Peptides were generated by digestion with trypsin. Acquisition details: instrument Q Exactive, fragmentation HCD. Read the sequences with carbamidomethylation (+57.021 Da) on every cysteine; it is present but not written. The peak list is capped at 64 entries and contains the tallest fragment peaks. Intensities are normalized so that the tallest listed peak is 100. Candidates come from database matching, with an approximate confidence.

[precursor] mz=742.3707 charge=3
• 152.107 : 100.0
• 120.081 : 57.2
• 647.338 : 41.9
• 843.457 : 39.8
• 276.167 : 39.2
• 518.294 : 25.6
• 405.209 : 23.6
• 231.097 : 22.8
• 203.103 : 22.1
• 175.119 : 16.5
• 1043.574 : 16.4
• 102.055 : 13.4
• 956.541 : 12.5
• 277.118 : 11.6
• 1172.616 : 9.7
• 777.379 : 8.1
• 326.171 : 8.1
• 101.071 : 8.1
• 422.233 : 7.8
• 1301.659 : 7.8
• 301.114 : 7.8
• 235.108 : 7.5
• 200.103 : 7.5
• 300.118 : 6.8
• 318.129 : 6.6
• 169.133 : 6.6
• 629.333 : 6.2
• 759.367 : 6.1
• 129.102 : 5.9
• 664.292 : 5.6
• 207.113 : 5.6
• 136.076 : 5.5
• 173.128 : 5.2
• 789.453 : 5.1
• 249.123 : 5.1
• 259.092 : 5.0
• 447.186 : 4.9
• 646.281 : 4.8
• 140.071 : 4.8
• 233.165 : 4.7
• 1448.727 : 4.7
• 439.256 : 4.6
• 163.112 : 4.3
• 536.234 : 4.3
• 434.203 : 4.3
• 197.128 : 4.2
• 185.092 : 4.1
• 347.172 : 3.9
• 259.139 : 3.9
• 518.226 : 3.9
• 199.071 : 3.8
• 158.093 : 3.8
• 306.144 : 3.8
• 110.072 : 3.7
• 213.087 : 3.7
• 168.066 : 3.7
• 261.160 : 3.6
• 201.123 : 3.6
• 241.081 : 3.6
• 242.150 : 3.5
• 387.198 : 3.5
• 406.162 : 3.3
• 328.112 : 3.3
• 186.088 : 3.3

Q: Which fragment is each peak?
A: F immonium = 120.081, y5 = 647.338, y6 = 843.457, y2 = 276.167, y4 = 518.294, y3 = 405.209, b2 = 231.097, a2 = 203.103, y1 = 175.119, y8 = 1043.574, E immonium = 102.055, y7 = 956.541, internal FE = 277.118, y9 = 1172.616, b7 = 777.379, internal K[Crotonyl]E = 326.171, Q immonium = 101.071, y6^2+ = 422.233, y10 = 1301.659, internal SF = 235.108, internal AQ = 200.103, b3-H2O = 300.118, b3 = 318.129, b7-H2O = 759.367, b6 = 664.292, internal SF-CO = 207.113, internal SL-CO = 173.128, internal FE-CO = 249.123, internal EE = 259.092, b4-H2O = 447.186, b6-H2O = 646.281, internal LF-CO = 233.165, y11 = 1448.727, internal LK[Crotonyl]E = 439.256, b5 = 536.234, internal SFAQ = 434.203, internal FAQ = 347.172, y2-NH3 = 259.139, b5-H2O = 518.226, y1-NH3 = 158.093, internal SFA = 306.144, b2-H2O = 213.087, internal LF = 261.160, internal SL = 201.123, internal EE-H2O = 241.081, internal QL = 242.150, y3-H2O = 387.198, internal FEE = 406.162

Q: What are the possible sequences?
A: TESFAQLFEESLK[Crotonyl]EIETR
Confidence: very likely

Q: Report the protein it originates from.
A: Small ribosomal subunit protein bS1 (rpsA, P0AG69), residues 2 to 19.